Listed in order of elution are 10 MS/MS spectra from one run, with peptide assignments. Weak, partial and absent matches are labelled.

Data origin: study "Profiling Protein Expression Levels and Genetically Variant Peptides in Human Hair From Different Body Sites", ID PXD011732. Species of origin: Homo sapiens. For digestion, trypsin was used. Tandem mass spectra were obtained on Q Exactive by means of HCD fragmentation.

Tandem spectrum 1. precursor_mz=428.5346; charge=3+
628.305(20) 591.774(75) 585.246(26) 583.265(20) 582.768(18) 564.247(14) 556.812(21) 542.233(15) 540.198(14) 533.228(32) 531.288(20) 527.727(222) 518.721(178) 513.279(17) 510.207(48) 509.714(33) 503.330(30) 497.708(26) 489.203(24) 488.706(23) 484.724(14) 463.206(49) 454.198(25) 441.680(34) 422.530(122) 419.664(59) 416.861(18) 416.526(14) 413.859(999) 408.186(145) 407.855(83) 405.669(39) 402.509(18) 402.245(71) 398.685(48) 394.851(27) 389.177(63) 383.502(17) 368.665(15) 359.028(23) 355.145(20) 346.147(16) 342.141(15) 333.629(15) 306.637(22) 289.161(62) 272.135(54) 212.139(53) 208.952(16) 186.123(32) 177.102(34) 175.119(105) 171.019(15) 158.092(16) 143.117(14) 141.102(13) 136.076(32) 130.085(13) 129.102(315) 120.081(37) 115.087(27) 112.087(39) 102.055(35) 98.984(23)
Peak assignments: 175.119 [y1], 289.161 [y2], 402.245 [y3], 342.141 [y5^2], 398.685 [y6^2], 463.206 [y7^2], 527.727 [y8^2], 591.774 [y9^2], 394.851 [y9^3], 441.680 [b7^2], 158.092 [y1-17], 272.135 [y2-17], 333.629 [y5-17^2], 454.198 [y7-18^2], 518.721 [y8-18^2], 582.768 [y9-18^2], 583.265 [y9-17^2], 212.139 [b2-18], 422.530 [precursor-18^3], 102.055 [immonium E], 112.087 [immonium R-17]
Putative IDs:
  TKEEINELNR plus a calcium ion in place of two protons (+37.947 Da), site not determined	highly likely

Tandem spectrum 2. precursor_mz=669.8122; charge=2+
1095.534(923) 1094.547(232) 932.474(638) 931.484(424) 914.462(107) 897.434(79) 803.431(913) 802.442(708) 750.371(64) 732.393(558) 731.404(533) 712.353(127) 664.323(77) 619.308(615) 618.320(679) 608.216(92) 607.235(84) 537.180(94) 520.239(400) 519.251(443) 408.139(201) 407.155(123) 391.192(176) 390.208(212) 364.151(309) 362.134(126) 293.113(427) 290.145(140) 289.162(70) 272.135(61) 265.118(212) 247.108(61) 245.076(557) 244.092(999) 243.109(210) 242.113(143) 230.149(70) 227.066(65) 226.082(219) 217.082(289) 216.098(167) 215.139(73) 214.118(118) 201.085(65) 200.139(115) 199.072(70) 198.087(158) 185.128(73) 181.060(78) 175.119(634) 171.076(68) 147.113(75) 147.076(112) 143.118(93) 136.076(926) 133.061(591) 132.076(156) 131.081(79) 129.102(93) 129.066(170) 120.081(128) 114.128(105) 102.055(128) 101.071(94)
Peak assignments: 175.119 [y1], 290.145 [y2], 391.192 [y3], 520.239 [y4], 619.308 [y5], 732.393 [y6], 803.431 [y7], 932.474 [y8], 1095.534 [y9], 244.092 [b2], 407.155 [b3], 607.235 [b5], 272.135 [y2-18], 914.462 [y8-18], 226.082 [b2-18], 227.066 [b2-17], 216.098 [a2], 185.128 [int. AL], 199.072 [int. TN[+0.9840]-18], 201.085 [int. EA], 217.082 [int. TN[+0.9840]], 265.118 [int. YE-28], 293.113 [int. YE], 364.151 [int. YEA], 101.071 [immonium Q], 102.055 [immonium E], 136.076 [immonium Y]
Putative IDs:
  N[+0.9840]QYEALVETN[+0.9840]R	more likely than not
  NQ[+0.9840]YEALVETN[+0.9840]R	less likely
  N[+0.9840]Q[+0.9840]YEALVETNR	less likely
These differ only in where the modification sits.

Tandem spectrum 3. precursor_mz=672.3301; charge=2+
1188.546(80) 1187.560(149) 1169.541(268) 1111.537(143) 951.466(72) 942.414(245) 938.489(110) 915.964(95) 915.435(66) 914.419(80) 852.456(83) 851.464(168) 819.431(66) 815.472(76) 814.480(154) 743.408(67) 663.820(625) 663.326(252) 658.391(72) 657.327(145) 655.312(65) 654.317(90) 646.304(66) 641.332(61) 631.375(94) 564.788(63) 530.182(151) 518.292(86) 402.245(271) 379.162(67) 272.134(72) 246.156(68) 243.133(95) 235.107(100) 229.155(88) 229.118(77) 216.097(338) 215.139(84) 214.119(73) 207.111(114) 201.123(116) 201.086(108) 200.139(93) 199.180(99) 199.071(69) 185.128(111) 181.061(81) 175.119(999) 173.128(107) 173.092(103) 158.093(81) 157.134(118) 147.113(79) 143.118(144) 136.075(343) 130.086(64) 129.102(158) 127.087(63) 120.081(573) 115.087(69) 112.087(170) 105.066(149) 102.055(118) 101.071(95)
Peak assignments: 175.119 [y1], 402.245 [y3], 814.480 [y7], 564.788 [y9^2], 216.097 [b2], 379.162 [b3], 530.182 [b4], 942.414 [b8], 1169.541 [b10], 158.093 [y1-17], 272.134 [y2-17], 1111.537 [y9-17], 199.071 [b2-17], 914.419 [a8], 663.326 [precursor-18^2], 663.820 [precursor-17^2], 157.134 [int. AL-28], 185.128 [int. AL], 201.123 [int. VE-28], 215.139 [int. EI-28], 229.118 [int. VE], 243.133 [int. EI], 101.071 [immonium Q], 102.055 [immonium E], 112.087 [immonium R-17], 136.075 [immonium Y]
Putative IDs:
  SQYEALVEINR with a sodium ion in place of a proton (+21.982 Da); the site is not settled	highly likely

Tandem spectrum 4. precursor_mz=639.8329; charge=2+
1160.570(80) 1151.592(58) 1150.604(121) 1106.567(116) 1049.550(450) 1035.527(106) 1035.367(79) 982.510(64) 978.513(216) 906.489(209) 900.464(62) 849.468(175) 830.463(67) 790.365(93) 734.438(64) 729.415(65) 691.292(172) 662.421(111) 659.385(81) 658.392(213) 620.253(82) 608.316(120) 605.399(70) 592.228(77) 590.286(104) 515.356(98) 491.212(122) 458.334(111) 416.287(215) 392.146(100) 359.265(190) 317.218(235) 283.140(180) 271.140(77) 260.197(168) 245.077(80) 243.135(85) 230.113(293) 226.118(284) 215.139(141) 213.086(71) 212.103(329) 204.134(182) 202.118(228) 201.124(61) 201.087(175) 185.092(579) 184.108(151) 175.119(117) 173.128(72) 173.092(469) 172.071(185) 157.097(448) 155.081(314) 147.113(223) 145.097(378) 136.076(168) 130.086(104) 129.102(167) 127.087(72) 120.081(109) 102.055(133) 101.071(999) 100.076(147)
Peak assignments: 147.113 [y1], 260.197 [y2], 359.265 [y3], 458.334 [y4], 605.399 [y5], 734.438 [y6], 129.102 [y1-18], 130.086 [y1-17], 213.086 [b2-18], 102.055 [a1], 120.081 [immonium F]
Putative IDs:
  [+27.9949]-TTAENEFVVLK	less likely
  TT[+27.9949]AENEFVVLK	less likely
These differ only in where the modification sits.

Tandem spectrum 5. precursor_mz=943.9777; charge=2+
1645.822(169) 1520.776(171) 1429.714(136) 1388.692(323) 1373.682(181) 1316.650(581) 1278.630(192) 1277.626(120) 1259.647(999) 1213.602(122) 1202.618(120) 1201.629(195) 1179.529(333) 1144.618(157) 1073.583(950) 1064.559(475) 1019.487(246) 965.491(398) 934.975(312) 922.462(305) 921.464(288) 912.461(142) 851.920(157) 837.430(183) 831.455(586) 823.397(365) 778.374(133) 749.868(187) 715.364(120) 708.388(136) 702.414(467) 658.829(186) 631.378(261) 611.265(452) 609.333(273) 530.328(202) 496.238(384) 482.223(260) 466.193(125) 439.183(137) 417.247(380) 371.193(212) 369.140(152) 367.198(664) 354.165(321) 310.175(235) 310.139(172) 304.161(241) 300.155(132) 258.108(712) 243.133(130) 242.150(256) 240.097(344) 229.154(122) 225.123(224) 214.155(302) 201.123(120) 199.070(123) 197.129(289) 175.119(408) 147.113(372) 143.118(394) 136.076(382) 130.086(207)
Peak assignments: 147.113 [y1], 310.175 [y2], 367.198 [y3], 496.238 [y4], 609.333 [y5], 708.388 [y6], 837.430 [y7], 965.491 [y8], 1064.559 [y9], 1201.629 [y10], 1316.650 [y11], 658.829 [y11^2], 1429.714 [y12], 715.364 [y12^2], 1645.822 [y14], 242.150 [b2], 823.397 [b7], 922.462 [b8], 1278.630 [b11], 1520.776 [b13], 130.086 [y1-17], 1373.682 [b12-18], 143.118 [a1], 214.155 [a2], 934.975 [precursor-18^2], 225.123 [int. EL-18], 240.097 [int. QE-18], 243.133 [int. EL], 258.108 [int. QE], 300.155 [int. LEG], 136.076 [immonium Y]
Putative IDs:
  [+57.0215]-LASELDHVQEVLEGYK	about even
  LASE[+57.0215]LDHVQEVLEGYK	less likely
These differ only in where the modification sits.

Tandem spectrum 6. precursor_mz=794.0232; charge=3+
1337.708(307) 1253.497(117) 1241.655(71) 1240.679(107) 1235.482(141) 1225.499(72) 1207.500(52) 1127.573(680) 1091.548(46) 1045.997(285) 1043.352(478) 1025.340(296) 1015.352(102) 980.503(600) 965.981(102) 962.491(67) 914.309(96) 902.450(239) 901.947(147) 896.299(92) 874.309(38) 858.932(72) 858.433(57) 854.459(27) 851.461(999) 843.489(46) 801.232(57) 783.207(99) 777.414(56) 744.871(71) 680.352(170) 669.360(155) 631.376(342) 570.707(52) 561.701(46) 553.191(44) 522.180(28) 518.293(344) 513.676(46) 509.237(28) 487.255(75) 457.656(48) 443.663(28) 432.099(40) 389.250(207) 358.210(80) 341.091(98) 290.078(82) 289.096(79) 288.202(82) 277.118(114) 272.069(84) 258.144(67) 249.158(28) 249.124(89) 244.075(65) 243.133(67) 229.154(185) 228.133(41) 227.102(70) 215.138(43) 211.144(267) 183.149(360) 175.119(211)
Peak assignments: 175.119 [y1], 288.202 [y2], 389.250 [y3], 518.293 [y4], 631.376 [y5], 851.461 [y7], 980.503 [y8], 1127.573 [y9], 1337.708 [y11], 669.360 [y11^2], 744.871 [y12^2], 858.433 [y14^2], 901.947 [y15^2], 965.981 [y16^2], 1045.997 [y17^2], 290.078 [b2], 1043.352 [b8], 1253.497 [b10], 777.414 [y6-17], 962.491 [y8-18], 272.069 [b2-18], 432.099 [b3-18], 1025.340 [b8-18], 1235.482 [b10-18], 1015.352 [a8], 1225.499 [a10], 183.149 [int. PL-28], 211.144 [int. PL], 215.138 [int. TL], 228.133 [int. NL], 243.133 [int. IE], 249.124 [int. FE-28], 277.118 [int. FE], 289.096 [int. C[+57.0215]Q], 358.210 [int. PLF], 487.255 [int. PLFE], 509.237 [int. E[+21.9819]PLF], 858.932 [y14^2 iso1], 902.450 [y15^2 iso1]
Putative IDs:
  EC[+57.0215]C[+57.0215]QSNLEPLFEGYIETLR, carrying a sodium ion in place of a proton (+21.982 Da) at an undetermined site	highly likely

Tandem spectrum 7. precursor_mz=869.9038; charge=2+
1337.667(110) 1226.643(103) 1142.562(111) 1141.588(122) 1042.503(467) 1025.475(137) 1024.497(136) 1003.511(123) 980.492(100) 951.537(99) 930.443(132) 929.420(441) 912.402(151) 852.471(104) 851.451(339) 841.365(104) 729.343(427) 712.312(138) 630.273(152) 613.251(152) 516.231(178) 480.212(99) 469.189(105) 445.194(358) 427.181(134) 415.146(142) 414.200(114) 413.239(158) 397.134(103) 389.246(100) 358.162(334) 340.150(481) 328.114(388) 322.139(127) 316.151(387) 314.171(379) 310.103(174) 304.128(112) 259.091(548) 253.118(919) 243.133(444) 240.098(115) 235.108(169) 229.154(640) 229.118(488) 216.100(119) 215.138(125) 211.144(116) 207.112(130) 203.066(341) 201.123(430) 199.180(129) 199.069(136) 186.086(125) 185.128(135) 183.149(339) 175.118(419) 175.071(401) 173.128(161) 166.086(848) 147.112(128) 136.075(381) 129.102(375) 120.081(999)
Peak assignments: 166.086 [y1], 253.118 [y2], 340.150 [y3], 469.189 [y4], 203.066 [b2], 316.151 [b3], 445.194 [b4], 516.231 [b5], 630.273 [b6], 729.343 [b7], 929.420 [b9], 1042.503 [b10], 1141.588 [b11], 235.108 [y2-18], 322.139 [y3-18], 427.181 [b4-18], 613.251 [b6-17], 712.312 [b7-17], 841.365 [b8-17], 912.402 [b9-17], 1024.497 [b10-18], 1025.475 [b10-17], 175.071 [a2], 185.128 [int. AL], 186.086 [int. AN], 201.123 [int. DL-28], 215.138 [int. LE-28], 229.118 [int. DL], 243.133 [int. LE], 259.091 [int. EE], 314.171 [int. LEA], 358.162 [int. DLE], 413.239 [int. VEAL], 414.200 [int. EANV], 120.081 [immonium F]
Putative IDs:
  SDLEANVEALVEESSF	almost certain

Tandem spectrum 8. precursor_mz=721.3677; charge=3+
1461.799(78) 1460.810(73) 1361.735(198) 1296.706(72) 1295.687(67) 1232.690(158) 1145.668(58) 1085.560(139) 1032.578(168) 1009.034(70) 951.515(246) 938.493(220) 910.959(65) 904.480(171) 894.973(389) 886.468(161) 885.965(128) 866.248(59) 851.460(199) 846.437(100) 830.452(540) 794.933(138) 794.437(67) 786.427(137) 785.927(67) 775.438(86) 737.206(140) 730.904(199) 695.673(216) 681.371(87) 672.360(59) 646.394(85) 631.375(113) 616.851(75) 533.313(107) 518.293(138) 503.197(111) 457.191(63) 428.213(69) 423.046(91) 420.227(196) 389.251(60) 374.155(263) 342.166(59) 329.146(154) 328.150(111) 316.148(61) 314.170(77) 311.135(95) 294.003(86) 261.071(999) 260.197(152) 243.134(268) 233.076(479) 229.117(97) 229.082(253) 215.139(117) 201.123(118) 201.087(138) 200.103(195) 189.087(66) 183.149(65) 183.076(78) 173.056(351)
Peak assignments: no assignments
Putative IDs: unidentified

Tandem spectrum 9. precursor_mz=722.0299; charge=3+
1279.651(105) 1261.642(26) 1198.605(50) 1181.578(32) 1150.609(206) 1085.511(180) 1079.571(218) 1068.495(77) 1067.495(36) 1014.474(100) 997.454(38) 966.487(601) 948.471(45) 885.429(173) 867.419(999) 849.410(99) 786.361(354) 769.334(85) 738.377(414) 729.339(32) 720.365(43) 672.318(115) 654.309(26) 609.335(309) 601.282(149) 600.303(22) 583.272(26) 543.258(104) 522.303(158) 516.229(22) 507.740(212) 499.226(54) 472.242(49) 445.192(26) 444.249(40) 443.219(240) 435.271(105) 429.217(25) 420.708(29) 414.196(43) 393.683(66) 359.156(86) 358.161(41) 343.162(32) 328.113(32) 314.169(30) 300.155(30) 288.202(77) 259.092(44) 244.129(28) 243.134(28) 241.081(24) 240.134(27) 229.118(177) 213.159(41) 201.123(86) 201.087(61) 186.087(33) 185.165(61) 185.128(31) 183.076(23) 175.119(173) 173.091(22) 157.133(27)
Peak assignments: 175.119 [y1], 288.202 [y2], 435.271 [y3], 522.303 [y4], 609.335 [y5], 738.377 [y6], 867.419 [y7], 966.487 [y8], 1079.571 [y9], 1150.609 [y10], 1279.651 [y11], 244.129 [b2], 359.156 [b3], 472.242 [b4], 601.282 [b5], 672.318 [b6], 786.361 [b7], 393.683 [b7^2], 885.429 [b8], 443.219 [b8^2], 1014.474 [b9], 507.740 [b9^2], 1085.511 [b10], 543.258 [b10^2], 720.365 [y6-18], 849.410 [y7-18], 948.471 [y8-18], 1261.642 [y11-18], 583.272 [b5-18], 654.309 [b6-18], 769.334 [b7-17], 997.454 [b9-17], 499.226 [b9-17^2], 1067.495 [b10-18], 157.133 [int. AL-28], 173.091 [int. EA-28], 183.076 [int. EA-18], 185.128 [int. AL], 185.165 [int. LV-28], 186.087 [int. AN], 201.087 [int. EA], 201.123 [int. DL-28], 213.159 [int. LV], 229.118 [int. DL], 241.081 [int. EE-18], 243.134 [int. LE], 259.092 [int. EE], 300.155 [int. VEA], 314.169 [int. LEA], 343.162 [int. NVE], 358.161 [int. DLE], 414.196 [int. EANV], 445.192 [int. SDLE]
Putative IDs:
  [+27.9949]-KSDLEANVEALVEESSFLR	more likely than not
  KS[+27.9949]DLEANVEALVEESSFLR	less likely
These differ only in where the modification sits.

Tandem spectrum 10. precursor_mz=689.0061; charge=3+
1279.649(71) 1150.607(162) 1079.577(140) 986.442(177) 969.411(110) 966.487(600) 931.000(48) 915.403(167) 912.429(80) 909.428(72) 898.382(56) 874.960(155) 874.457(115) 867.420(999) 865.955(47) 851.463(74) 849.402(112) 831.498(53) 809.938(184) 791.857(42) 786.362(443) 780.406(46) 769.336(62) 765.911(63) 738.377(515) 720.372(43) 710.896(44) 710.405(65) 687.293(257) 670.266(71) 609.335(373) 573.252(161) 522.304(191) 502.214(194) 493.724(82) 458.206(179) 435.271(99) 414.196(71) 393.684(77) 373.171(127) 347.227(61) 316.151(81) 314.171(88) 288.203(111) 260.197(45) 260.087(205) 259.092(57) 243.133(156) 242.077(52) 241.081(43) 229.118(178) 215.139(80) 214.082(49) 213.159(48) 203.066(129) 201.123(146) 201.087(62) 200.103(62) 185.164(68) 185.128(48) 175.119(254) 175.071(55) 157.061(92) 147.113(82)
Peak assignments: 175.119 [y1], 288.203 [y2], 435.271 [y3], 522.304 [y4], 609.335 [y5], 738.377 [y6], 867.420 [y7], 966.487 [y8], 1079.577 [y9], 1150.607 [y10], 1279.649 [y11], 260.087 [b2], 373.171 [b3], 502.214 [b4], 573.252 [b5], 687.293 [b6], 786.362 [b7], 915.403 [b8], 986.442 [b9], 720.372 [y6-18], 849.402 [y7-18], 242.077 [b2-18], 670.266 [b6-17], 769.336 [b7-17], 898.382 [b8-17], 969.411 [b9-17], 157.061 [int. SS-18], 175.071 [int. SS], 185.128 [int. AL], 185.164 [int. LV-28], 201.087 [int. EA], 201.123 [int. VE-28], 213.159 [int. LV], 215.139 [int. LE-28], 229.118 [int. VE], 241.081 [int. EE-18], 243.133 [int. LE], 259.092 [int. EE], 314.171 [int. LEA], 414.196 [int. EANV]
Putative IDs:
  SD[+57.0215]LEANVEALVEESSFLR	about even
  [+57.0215]-SDLEANVEALVEESSFLR	less likely
These differ only in where the modification sits.